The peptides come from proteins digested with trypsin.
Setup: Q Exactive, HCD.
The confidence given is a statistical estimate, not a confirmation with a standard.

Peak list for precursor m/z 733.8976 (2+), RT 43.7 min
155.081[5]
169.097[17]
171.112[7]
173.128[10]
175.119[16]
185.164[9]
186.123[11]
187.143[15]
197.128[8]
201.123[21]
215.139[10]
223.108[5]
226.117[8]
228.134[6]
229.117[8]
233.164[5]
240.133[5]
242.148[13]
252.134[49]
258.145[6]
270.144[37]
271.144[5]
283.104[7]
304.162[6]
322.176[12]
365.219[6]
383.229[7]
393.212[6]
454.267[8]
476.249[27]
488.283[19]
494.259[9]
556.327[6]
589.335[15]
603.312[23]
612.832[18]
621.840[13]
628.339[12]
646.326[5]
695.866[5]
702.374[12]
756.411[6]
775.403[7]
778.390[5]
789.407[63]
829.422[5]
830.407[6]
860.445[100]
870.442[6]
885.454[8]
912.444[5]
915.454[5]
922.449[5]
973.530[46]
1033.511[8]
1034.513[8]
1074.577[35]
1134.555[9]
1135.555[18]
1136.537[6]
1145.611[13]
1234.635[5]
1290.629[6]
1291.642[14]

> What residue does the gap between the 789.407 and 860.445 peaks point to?
A residue mass of 71.037, that of alanine (A), matches the observed gap of 71.038.

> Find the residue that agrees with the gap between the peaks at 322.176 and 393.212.
The residue matching the gap of 71.036 is alanine (A), residue mass 71.037.

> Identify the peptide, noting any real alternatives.
[Gln->pyro-Glu]-QIPATLASVDALER - near certain, 99%

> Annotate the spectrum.
169.097  internal PA
175.119  y1
187.143  internal TL-CO
197.128  a2
215.139  internal TL
240.133  internal ASV-H2O
252.134  internal PAT-H2O
258.145  internal ASV
270.144  internal PAT
304.162  y2
322.176  b3
365.219  a4
383.229  internal IPAT
393.212  b4
454.267  internal PATLA
476.249  b5-H2O
488.283  y4
494.259  b5
589.335  b6-H2O
603.312  y5
612.832  y12-H2O++
621.840  y12++
702.374  y6
789.407  y7
860.445  y8
973.530  y9
1033.511  b11-NH3
1034.513  b11-NH3 13C
1074.577  y10
1145.611  y11

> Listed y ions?
y1, y2, y4, y5, y6, y7, y8, y9, y10, y11 and y12.

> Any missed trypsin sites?
No, none.

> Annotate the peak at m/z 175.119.
m/z: 175.119 | Ion: y1 | Description: the last residue (R), charge 1+

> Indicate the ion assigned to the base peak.
It is y8 at m/z 860.445: the last 8 residues (ASVDALER), charge 1+.